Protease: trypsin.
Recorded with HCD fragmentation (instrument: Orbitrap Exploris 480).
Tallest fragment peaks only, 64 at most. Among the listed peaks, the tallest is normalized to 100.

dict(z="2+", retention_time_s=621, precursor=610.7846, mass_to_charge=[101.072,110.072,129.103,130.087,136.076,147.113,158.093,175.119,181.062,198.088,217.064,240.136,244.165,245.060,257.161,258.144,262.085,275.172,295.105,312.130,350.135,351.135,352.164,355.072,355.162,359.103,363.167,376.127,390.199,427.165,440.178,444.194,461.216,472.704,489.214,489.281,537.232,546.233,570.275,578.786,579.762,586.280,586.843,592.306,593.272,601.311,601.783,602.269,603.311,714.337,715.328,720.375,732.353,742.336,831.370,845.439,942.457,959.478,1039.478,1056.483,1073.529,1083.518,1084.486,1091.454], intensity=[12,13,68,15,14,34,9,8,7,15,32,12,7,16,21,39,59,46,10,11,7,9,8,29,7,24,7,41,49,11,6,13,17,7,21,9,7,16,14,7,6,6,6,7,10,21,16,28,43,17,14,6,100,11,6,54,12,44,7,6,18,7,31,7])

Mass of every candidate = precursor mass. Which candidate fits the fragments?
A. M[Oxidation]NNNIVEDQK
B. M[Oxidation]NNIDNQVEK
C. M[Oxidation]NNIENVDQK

Select C (M[Oxidation]NNIENVDQK).

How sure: 99%
Peak assignments: 101.072 -> imm Q, 129.103 -> y(1)-H2O, 130.087 -> y(1)-NH3, 147.113 -> y(1), 198.088 -> b(2)-CH4SO, 245.060 -> b(2)-NH3, 257.161 -> y(2)-H2O, 258.144 -> y(2)-NH3, 262.085 -> b(2), 275.172 -> y(2), 312.130 -> b(3)-CH4SO, 359.103 -> b(3)-NH3, 376.127 -> b(3), 390.199 -> y(3), 461.216 -> a(4), 489.214 -> b(4), 578.786 -> prec-CH4SO(2+), 586.280 -> y(5)-NH3, 601.783 -> prec-H2O(2+), 602.269 -> prec-NH3(2+), 603.311 -> y(5), 714.337 -> y(6)-H2O, 715.328 -> y(6)-NH3, 732.353 -> y(6), 831.370 -> b(7), 845.439 -> y(7), 942.457 -> y(8)-NH3, 959.478 -> y(8), 1073.529 -> y(9)